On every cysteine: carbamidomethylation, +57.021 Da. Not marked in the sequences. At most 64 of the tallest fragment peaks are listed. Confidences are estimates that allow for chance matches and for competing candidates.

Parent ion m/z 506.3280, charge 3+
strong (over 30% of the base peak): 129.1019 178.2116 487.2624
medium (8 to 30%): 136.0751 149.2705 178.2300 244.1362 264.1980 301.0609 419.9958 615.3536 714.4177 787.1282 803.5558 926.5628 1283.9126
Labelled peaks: y5²⁺ = 244.14; y5 = 487.26; y6 = 615.35; y7 = 714.42; b7 = 803.56; y9 = 926.56
Best candidate: KIHLVVLVKPSGAR
Probability correct: 0.90
Alternatives: none
Elemental formula: C70H125N21O16; Precursor error: +0.6 ppm; Backbone bonds with an ion: 4 of 13; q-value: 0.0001; Protein: Coxsackievirus and adenovirus receptor (CXADR, P78310); Location: 132-145; Organism: Homo sapiens; Stretches of unproven order: K1-V5, V6-L7, P10-R14

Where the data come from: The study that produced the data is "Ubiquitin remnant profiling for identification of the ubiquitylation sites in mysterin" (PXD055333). Species sampled: Homo sapiens. Sample conditions: strain: HEK293T; material: cells; genotype: mysterin RING finger and RZ finger mutant (H4014N/H4509A) overexpression; extract: K-ε-GG ubiquitin remnant peptide enrichment. Enzyme used for proteolysis: trypsin. Instrument and fragmentation method: Orbitrap Fusion Lumos, HCD.